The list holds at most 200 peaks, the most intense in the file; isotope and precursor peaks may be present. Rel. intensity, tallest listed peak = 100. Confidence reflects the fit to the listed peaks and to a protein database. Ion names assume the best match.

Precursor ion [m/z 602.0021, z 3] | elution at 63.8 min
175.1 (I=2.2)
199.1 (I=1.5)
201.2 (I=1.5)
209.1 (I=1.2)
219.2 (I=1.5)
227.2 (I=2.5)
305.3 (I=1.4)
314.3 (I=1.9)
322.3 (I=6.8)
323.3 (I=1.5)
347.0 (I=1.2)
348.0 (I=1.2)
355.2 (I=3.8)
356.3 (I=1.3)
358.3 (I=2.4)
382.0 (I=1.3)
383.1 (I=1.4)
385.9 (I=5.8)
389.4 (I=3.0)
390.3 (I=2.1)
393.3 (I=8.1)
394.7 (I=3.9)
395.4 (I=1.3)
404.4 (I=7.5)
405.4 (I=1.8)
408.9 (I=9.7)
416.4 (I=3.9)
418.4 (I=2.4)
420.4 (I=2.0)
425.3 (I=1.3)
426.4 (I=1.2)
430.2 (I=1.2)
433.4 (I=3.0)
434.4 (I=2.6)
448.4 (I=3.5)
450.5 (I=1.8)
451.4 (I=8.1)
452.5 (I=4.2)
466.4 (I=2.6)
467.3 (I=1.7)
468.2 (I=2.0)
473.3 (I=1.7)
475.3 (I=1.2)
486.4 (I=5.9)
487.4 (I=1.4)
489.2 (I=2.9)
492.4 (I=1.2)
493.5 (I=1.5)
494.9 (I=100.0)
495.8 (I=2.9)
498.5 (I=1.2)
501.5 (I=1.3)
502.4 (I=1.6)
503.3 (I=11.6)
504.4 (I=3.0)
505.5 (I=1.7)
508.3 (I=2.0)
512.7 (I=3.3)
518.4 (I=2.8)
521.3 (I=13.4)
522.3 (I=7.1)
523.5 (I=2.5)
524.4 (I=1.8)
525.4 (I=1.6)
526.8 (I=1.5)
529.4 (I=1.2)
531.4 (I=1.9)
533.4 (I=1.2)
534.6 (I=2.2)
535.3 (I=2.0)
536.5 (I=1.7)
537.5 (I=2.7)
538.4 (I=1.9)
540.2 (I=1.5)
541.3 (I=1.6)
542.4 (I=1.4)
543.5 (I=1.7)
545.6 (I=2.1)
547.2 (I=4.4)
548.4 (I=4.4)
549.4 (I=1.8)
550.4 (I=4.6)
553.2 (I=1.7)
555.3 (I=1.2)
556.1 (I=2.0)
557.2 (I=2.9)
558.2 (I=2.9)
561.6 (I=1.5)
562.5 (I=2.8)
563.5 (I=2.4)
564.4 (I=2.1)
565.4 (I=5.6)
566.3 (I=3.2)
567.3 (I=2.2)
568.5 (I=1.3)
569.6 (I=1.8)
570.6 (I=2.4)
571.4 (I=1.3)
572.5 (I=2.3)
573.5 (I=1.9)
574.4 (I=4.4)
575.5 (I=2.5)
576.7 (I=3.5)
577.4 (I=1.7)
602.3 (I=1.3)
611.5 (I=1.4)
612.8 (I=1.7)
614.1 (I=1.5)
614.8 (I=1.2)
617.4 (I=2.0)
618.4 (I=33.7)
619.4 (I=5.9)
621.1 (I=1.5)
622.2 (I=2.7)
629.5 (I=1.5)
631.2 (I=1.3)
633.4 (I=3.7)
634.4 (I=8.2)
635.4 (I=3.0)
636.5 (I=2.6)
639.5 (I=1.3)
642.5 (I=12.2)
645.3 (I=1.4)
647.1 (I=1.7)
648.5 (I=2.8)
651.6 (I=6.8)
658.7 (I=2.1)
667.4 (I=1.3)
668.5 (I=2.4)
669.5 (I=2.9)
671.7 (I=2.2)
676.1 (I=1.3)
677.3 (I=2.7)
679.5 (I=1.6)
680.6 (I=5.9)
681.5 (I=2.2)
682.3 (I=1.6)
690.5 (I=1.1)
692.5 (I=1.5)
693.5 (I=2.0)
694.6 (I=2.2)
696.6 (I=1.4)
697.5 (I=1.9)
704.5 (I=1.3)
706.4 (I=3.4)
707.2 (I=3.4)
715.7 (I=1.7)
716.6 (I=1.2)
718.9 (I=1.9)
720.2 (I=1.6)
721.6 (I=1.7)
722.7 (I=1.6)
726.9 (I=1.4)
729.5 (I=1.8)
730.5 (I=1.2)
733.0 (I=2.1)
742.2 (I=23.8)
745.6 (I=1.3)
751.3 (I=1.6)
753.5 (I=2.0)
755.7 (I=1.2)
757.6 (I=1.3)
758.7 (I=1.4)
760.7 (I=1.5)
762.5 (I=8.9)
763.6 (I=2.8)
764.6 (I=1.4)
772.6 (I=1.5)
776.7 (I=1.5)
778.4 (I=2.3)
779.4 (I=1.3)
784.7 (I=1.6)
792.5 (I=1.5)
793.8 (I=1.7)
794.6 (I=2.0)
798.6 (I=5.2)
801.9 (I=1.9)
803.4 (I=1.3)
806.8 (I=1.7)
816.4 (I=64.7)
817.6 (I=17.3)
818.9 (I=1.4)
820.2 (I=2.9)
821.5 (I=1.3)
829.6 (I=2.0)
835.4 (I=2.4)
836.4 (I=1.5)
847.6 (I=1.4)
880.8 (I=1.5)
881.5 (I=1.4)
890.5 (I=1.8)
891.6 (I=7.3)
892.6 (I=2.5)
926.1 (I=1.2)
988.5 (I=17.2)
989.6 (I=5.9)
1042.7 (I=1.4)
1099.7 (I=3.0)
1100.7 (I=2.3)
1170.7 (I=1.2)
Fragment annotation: y1 +R (175.1), y2 +F (322.3), y3 +A (393.3), y4 +Q (521.3), y5 +L (634.4), y6 +Q (762.5), y7 +E (891.6), y8 +P (988.5), y8++ (494.9), b1 +[+304.2054]-V (404.4), b2 +V (503.3), b3 +D (618.4), b5 +PT (816.4), b5++ (408.9), b11++ (742.2), b9++ or y11-H2O++ (642.5), b1 isotope (405.4), b3 isotope (619.4), y5 isotope (635.4), y6 isotope (763.6), b5 isotope (817.6), y7 isotope (892.6), y8 isotope (989.6)
ID: [+304.2054]-VVDPTPEQLQAFR
Confidence: firm
Alternatives: none
Mods: an iTRAQ 8-plex tag on the N-terminus
Molecular formula: C74[13C]7H130N21[15N]O24
Theoretical neutral mass: 1802.9834 Da
Intensity explained: 49%
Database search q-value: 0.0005
Protein: RAF proto-oncogene serine/threonine-protein kinase (Raf1, P11345)
Location: 379-391
Residues whose order the peaks leave open: P4-T5

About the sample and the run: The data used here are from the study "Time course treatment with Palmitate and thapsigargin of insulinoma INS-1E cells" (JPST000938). The specimen is from Rattus rattus. Experimental condition: material: INS-1E insulinoma cells; strain: INS-1E. Protease used: trypsin. Acquired on LTQ Orbitrap Velos with CID. Expect fragment mass errors of up to 0.5 m/z.